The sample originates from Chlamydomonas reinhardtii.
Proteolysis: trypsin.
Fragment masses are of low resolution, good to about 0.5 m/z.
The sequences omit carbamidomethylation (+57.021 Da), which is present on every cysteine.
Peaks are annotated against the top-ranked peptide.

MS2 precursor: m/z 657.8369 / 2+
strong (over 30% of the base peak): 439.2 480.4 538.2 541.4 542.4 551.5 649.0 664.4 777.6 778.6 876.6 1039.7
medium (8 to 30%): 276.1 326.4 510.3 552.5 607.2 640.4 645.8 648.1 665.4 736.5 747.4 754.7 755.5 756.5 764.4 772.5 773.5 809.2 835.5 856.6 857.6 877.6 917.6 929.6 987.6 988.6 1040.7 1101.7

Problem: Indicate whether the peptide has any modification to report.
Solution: No reportable modification.

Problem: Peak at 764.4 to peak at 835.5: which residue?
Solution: Observed difference: 71.1. Matching residue: alanine (A). Residue mass: 71.0.

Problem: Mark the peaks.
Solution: 480.4: y4, 551.5: y5 +A, 664.4: y6 +L, 777.6: y7 +I, 876.6: y8 +V, 1039.7: y9 +Y, 276.1: b2 +CD, 439.2: b3 +Y, 538.2: b4 +V, 764.4: b6 +IL, 835.5: b7 +A, 510.3: a4, 649.0: p-H2O++, 552.5: y5 isotope, 665.4: y6 isotope, 778.6: y7 isotope, 877.6: y8 isotope, 1040.7: y9 isotope

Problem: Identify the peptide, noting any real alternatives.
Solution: CDYVILAGYLK
P(correct): 99%

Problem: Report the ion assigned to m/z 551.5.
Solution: At m/z 551.5: y5, corresponding to the last 5 residues (AGYLK), charge 1+.

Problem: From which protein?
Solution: phosphoribosylglycinamide formyltransferase 1 (CHLRE_12g550700v5, A0A2K3D664), residues 171 to 181.